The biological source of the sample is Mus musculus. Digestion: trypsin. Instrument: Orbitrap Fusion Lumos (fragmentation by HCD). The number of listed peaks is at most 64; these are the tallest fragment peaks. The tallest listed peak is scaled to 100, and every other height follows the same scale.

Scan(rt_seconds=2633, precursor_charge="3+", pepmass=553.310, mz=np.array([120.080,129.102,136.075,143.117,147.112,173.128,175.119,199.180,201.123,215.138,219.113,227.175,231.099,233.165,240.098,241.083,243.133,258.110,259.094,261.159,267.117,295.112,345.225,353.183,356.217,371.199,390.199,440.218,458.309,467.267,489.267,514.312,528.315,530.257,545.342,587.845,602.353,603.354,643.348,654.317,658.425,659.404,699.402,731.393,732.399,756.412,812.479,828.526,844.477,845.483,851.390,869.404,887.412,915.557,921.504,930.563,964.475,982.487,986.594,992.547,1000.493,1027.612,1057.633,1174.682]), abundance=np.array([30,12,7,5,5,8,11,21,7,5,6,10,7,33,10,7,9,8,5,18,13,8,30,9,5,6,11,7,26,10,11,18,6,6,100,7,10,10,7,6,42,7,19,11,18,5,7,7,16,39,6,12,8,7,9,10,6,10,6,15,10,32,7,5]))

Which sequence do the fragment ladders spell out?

Charge 3+ and m/z 553.310 put the neutral mass of the precursor at 1656.908 Da.

From the C-terminus, the y series, with water plus one proton (19.018) as its origin:
y1 175.119: +156.101 = R
y3 345.225: +170.106 = a gap (could be A + V, or G + L/I, in either order)
y4 458.309: +113.084 = L/I
y5 545.342: +87.033 = S
y6 658.425: +113.083 = L/I
y8 828.526: +170.101 = a gap (could be A + V, or G + L/I, in either order)
y9 915.557: +87.031 = S
y10 986.594: +71.037 = A
y11 1057.633: +71.039 = A
Spacing between the final y ion and MH+: 600.28 = an unresolved gap

b-ion ladder, read starting at the N-terminus, from a single proton (1.007):
b2 259.094: +258.087 = possibly E + E
b 887.412: +628.318 = an unresolved gap
b 1000.493: +113.081 = L/I

b 259.094 plus y 1057.633 differs from the neutral mass plus two protons by 342.20 = a gap (could be R + W, in either order)
b 887.412 plus y 828.526 differs from the neutral mass plus two protons by 57.02 = G

What the steps support is [gap 258.087][gap 342.20]AASGLLSL[gap 170.106]R; they leave the rest open. I and L are not distinguished.

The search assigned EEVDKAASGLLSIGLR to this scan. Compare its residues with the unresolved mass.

The gap of 258.087 is EE, calculated 258.085.
The gap of 342.20 is VDK, calculated 342.190.
The gap of 170.106 is GL, calculated 170.106.
Total: 1656.905 Da calculated, 1656.908 Da from the precursor.

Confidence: confident
Assigned peaks:
* 175.119 = y1+
* 345.225 = y3+
* 458.309 = y4+
* 545.342 = y5+
* 658.425 = y6+
* 828.526 = y8+
* 915.557 = y9+
* 986.594 = y10+
* 1057.633 = y11+
* 259.094 = b2+
* 887.412 = b9+
* 1000.493 = b10+
* 528.315 = y5-NH3+
* 756.412 = y15-NH3++
* 241.083 = b2-H2O+
* 654.317 = b6-H2O+
* 869.404 = b9-H2O+
* 982.487 = b10-H2O+
* 231.099 = a2+